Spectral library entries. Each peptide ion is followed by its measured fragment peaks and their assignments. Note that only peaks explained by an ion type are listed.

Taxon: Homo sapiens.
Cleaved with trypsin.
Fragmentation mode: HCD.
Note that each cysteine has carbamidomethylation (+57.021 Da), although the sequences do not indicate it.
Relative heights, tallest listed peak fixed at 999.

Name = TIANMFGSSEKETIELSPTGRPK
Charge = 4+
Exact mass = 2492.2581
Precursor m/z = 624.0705
  pico 120.081 intens. 152 (imm(F))
  pico 129.102 intens. 149 (y1-H2O)
  pico 186.087 intens. 199 (internal-AN)
  pico 187.144 intens. 999 (a2)
  pico 215.139 intens. 217 (b2)
  pico 243.134 intens. 29 (internal-IE)
  pico 317.128 intens. 71 (internal-ANM)
  pico 328.198 intens. 254 (y6++)
  pico 371.714 intens. 78 (y7++)
  pico 412.231 intens. 26 (internal-PTGR)
  pico 457.289 intens. 54 (y4)
  pico 558.342 intens. 103 (y5)
  pico 637.378 intens. 26 (y6-H2O)
  pico 655.389 intens. 539 (y6)
  pico 742.420 intens. 258 (y7)
  pico 836.450 intens. 21 (y15++)
  pico 855.505 intens. 104 (y8)
  pico 899.472 intens. 27 (y17-H2O++)
  pico 908.475 intens. 139 (y17++)
  pico 982.010 intens. 127 (y18++)
  pico 984.547 intens. 96 (y9)
  pico 1047.531 intens. 51 (y19++)
  pico 1104.558 intens. 15 (y20++)
  pico 1198.679 intens. 32 (y11)
  pico 1277.586 intens. 13 (b12-H2O)
  pico 1295.592 intens. 26 (b12)
  pico 1327.724 intens. 28 (y12)
  pico 1396.644 intens. 12 (b13)
How sure: almost certain

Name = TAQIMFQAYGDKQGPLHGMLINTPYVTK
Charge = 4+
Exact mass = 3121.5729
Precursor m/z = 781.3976
  pico 110.071 intens. 225 (imm(H))
  pico 120.081 intens. 321 (imm(F))
  pico 129.102 intens. 254 (y1-H2O)
  pico 145.097 intens. 999 (a2)
  pico 147.113 intens. 145 (y1)
  pico 173.092 intens. 528 (b2)
  pico 200.103 intens. 208 (internal-AQ)
  pico 228.134 intens. 156 (internal-IN)
  pico 248.160 intens. 279 (y2)
  pico 276.134 intens. 190 (internal-FQ)
  pico 301.151 intens. 443 (b3)
  pico 341.218 intens. 58 (internal-LIN)
  pico 347.171 intens. 91 (internal-FQA)
  pico 347.229 intens. 101 (y3)
  pico 407.175 intens. 133 (internal-MFQ)
  pico 414.235 intens. 102 (b4)
  pico 461.240 intens. 33 (internal-TPYV)
  pico 478.212 intens. 99 (internal-MFQA)
  pico 520.259 intens. 38 (internal-QIMF)
  pico 607.345 intens. 285 (y5)
  pico 687.363 intens. 101 (y12++)
  pico 708.393 intens. 76 (y6)
  pico 768.399 intens. 94 (y21+++)
  pico 805.413 intens. 180 (y7-NH3)
  pico 811.085 intens. 103 (y22+++)
  pico 822.435 intens. 202 (y7)
  pico 860.109 intens. 276 (y23+++)
  pico 903.789 intens. 356 (y24+++)
  pico 935.522 intens. 174 (y8)
  pico 941.484 intens. 211 (y25+++)
  pico 1006.537 intens. 54 (y18++)
  pico 1035.046 intens. 348 (y19++)
  pico 1048.606 intens. 129 (y9)
  pico 1116.577 intens. 394 (y20++)
  pico 1143.587 intens. 53 (y21-NH3++)
  pico 1152.096 intens. 454 (y21++)
  pico 1179.647 intens. 76 (y10)
  pico 1207.615 intens. 139 (y22-NH3++)
  pico 1216.126 intens. 130 (y22++)
  pico 1236.666 intens. 308 (y11)
  pico 1289.661 intens. 160 (y23++)
  pico 1336.633 intens. 31 (b12-H2O)
  pico 1355.180 intens. 98 (y24++)
  pico 1373.728 intens. 67 (y12)
  pico 1640.879 intens. 44 (y15)
How sure: almost certain

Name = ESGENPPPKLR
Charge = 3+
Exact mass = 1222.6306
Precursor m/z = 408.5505
  pico 175.119 intens. 504 (y1)
  pico 187.071 intens. 291 (internal-GE)
  pico 200.139 intens. 127 (y3-NH3++)
  pico 212.103 intens. 103 (internal-NP)
  pico 257.179 intens. 91 (y4++)
  pico 305.705 intens. 536 (y5++)
  pico 354.232 intens. 999 (y6++)
  pico 402.740 intens. 199 (y7-NH3++)
  pico 411.253 intens. 199 (y7++)
  pico 504.286 intens. 154 (y9++)
  pico 513.351 intens. 370 (y4)
  pico 610.404 intens. 615 (y5)
  pico 707.457 intens. 402 (y6)
  pico 804.475 intens. 27 (y7-NH3)
  pico 821.495 intens. 61 (y7)
How sure: almost certain

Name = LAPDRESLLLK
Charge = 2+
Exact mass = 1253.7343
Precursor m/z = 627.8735
  pico 129.102 intens. 999 (y1-H2O)
  pico 130.086 intens. 235 (y1-NH3)
  pico 147.113 intens. 434 (y1)
  pico 157.133 intens. 199 (a2)
  pico 201.123 intens. 76 (internal-SL)
  pico 242.186 intens. 54 (y2-H2O)
  pico 260.197 intens. 186 (y2)
  pico 373.281 intens. 29 (y3)
  pico 429.775 intens. 39 (y7++)
  pico 441.736 intens. 45 (b8++)
  pico 527.300 intens. 53 (y9-NH3++)
  pico 535.813 intens. 280 (y9++)
  pico 571.330 intens. 67 (y10++)
  pico 698.345 intens. 37 (internal-PDRESL)
  pico 769.382 intens. 45 (b7)
  pico 882.466 intens. 296 (b8)
  pico 995.552 intens. 433 (b9)
  pico 1070.620 intens. 199 (y9)
  pico 1080.642 intens. 111 (a10)
  pico 1108.636 intens. 189 (b10)
How sure: almost certain

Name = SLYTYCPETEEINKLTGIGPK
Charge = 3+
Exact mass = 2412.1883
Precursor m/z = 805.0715
  pico 129.102 intens. 593 (y1-H2O)
  pico 136.076 intens. 999 (imm(Y))
  pico 173.129 intens. 458 (a2)
  pico 201.124 intens. 268 (b2)
  pico 227.103 intens. 230 (internal-PE)
  pico 237.123 intens. 127 (internal-YT-CO)
  pico 265.118 intens. 137 (internal-YT)
  pico 301.187 intens. 95 (y3)
  pico 346.176 intens. 58 (b3-H2O)
  pico 364.187 intens. 52 (b3)
  pico 410.171 intens. 46 (internal-YTY-H2O)
  pico 428.179 intens. 37 (internal-YTY)
  pico 447.226 intens. 50 (b4-H2O)
  pico 471.292 intens. 42 (y5)
  pico 572.339 intens. 46 (y6)
  pico 685.422 intens. 41 (y7)
  pico 700.392 intens. 43 (y13++)
  pico 813.441 intens. 467 (y15++)
  pico 893.459 intens. 228 (y16++)
  pico 974.987 intens. 64 (y17++)
  pico 975.490 intens. 91 (y17++ isotope)
  pico 1025.511 intens. 140 (y18++)
  pico 1098.537 intens. 32 (y19-NH3++)
  pico 1107.043 intens. 68 (y19++)
  pico 1169.691 intens. 59 (y11)
  pico 1298.735 intens. 66 (y12)
  pico 1399.776 intens. 37 (y13)
  pico 1528.833 intens. 24 (y14)
  pico 1625.885 intens. 147 (y15)
How sure: almost certain